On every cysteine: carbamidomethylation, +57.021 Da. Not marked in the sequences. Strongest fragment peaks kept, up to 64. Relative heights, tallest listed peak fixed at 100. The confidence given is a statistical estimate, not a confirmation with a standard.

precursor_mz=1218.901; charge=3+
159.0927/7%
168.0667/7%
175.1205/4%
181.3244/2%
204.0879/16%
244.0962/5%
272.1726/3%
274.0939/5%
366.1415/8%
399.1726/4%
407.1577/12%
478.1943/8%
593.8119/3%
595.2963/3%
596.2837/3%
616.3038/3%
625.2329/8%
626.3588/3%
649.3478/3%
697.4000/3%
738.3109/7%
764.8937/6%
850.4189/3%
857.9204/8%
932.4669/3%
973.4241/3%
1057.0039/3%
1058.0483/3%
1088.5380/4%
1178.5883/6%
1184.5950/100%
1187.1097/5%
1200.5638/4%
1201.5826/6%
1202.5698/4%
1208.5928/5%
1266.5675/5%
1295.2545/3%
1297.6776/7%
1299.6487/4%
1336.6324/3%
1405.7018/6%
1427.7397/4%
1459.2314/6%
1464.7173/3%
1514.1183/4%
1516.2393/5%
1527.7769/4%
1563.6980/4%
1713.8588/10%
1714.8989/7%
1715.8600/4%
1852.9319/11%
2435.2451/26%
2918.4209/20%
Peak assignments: 626.3588 y5, 697.4000 y6 +A, 1184.5950 y10, 1297.6776 y11 +L, 649.3478 y11 2+, 1527.7769 y13 +TE, 1713.8588 y14 +W, 244.0962 b2 +NE, 407.1577 b3 +Y, 478.1943 b4 +A, 625.2329 b5 +M[Oxidation], 738.3109 b6 +I, 159.0927 imm. W
Sequence: NEYAM[Oxidation]IGNNM[Oxidation]ITCINGIWTELPMCVATHQLK
Assignment confidence: very likely, 90%
PTMs: oxidation on M5 and oxidation on M10
Molecular formula: C156H248N42O49S5
Calculated mass: 3653.6809 Da
Matched intensity: 43%
Bonds covered: 11 of 30
Order not fixed by the main ion series: N1-E2, G7-I17, T19-E20, P22-V25, T27-K31

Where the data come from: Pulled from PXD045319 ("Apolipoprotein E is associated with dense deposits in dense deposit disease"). In terms of species, the sample is from Homo sapiens. Conditions of this sample: material: laser-microdissected glomeruli (FFPE kidney biopsy); clinical group: C3 glomerulonephritis. Digestion: trypsin.